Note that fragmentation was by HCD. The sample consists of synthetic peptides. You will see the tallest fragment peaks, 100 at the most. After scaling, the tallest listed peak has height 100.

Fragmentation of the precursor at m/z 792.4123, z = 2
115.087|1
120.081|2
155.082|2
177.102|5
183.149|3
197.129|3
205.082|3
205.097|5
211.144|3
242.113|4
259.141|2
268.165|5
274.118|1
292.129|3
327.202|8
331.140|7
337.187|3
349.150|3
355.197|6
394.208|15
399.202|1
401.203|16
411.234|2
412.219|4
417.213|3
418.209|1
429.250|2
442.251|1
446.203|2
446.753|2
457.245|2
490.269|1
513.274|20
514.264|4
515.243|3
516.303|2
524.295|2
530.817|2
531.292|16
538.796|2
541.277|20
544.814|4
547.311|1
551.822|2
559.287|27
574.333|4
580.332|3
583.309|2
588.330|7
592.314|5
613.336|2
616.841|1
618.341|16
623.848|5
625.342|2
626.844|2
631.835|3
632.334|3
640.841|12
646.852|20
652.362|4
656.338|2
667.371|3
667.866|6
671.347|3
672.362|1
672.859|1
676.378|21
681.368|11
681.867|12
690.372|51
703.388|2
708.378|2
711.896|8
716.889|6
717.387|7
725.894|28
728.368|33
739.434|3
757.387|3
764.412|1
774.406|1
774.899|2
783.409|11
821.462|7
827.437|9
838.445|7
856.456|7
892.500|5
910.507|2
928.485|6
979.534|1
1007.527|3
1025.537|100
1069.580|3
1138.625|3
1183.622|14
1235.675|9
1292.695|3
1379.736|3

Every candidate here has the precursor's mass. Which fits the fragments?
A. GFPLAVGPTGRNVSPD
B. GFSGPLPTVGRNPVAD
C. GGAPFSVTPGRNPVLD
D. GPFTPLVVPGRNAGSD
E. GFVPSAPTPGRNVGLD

Choice B, GFSGPLPTVGRNPVAD. Matched b and y ions by option: 4 for A, 29 for B, 2 for C, 5 for D and 14 for E.

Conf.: 99%
Matched peaks: 120.081 (imm F), 155.082 (GP internal), 177.102 (a2), 183.149 (PL-CO internal), 197.129 (PV internal), 205.082 (y2), 205.097 (b2), 211.144 (PL internal), 242.113 (SGP internal), 268.165 (GPL internal), 274.118 (b3-H2O), 292.129 (b3), 331.140 (b4-H2O), 349.150 (b4), 355.197 (SGPL internal), 401.203 (y4), 418.209 (a5), 446.203 (b5), 513.274 (y10++), 515.243 (y5), 531.292 (a6), 541.277 (b6-H2O), 559.287 (b6), 583.309 (b12-H2O++), 592.314 (b12++), 618.341 (y12++), 625.342 (PTVGRN internal), 631.835 (b13-H2O++), 632.334 (b13-H2O++ M+1), 640.841 (b13++), 646.852 (y13++), 656.338 (b7), 671.347 (y6), 681.368 (b14-H2O++), 681.867 (b14-NH3++), 690.372 (b14++), 716.889 (b15-H2O++), 717.387 (b15-NH3++), 725.894 (b15++), 728.368 (y7), 757.387 (b8), 783.409 (parent-H2O++), 827.437 (y8), 838.445 (b9-H2O), 856.456 (b9), 928.485 (y9), 1007.527 (y10-H2O), 1025.537 (y10), 1069.580 (b11), 1138.625 (y11), 1183.622 (b12), 1235.675 (y12), 1292.695 (y13), 1379.736 (b14)